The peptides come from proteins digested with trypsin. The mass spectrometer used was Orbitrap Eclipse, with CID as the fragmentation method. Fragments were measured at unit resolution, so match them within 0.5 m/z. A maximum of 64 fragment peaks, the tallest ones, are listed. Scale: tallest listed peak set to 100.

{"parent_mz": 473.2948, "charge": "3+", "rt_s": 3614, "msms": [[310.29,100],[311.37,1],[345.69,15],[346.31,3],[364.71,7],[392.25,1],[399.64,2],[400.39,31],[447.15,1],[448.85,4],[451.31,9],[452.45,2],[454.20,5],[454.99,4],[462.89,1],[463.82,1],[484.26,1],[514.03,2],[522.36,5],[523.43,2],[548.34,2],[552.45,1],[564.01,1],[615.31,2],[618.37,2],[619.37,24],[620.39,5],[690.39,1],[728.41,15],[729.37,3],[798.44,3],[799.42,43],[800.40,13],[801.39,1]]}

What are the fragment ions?
310.29 is y3^2+ | 345.69 is y4^2+ | 364.71 is b3^2+ | 400.39 is b4^2+ | 448.85 is b5^2+ | 451.31 is y1 | 452.45 is y1 M+1 | 522.36 is y2 | 523.43 is y2 M+1 | 615.31 is b2 | 619.37 is y3 | 620.39 is y3 M+1 | 690.39 is y4 | 728.41 is b3 | 729.37 is b3 M+1 | 799.42 is b4 | 800.40 is b4 M+1

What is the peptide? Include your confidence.
(+304.21)-YFIAPAK(+304.21) (very strong, 99%)

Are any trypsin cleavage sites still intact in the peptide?
None.

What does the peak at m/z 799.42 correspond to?
m/z 799.42 corresponds to b4, i.e. the first 4 residues (YFIA), charge 1+.

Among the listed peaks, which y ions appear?
y1, y2, y3 and y4.

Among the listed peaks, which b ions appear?
b2, b3, b4 and b5.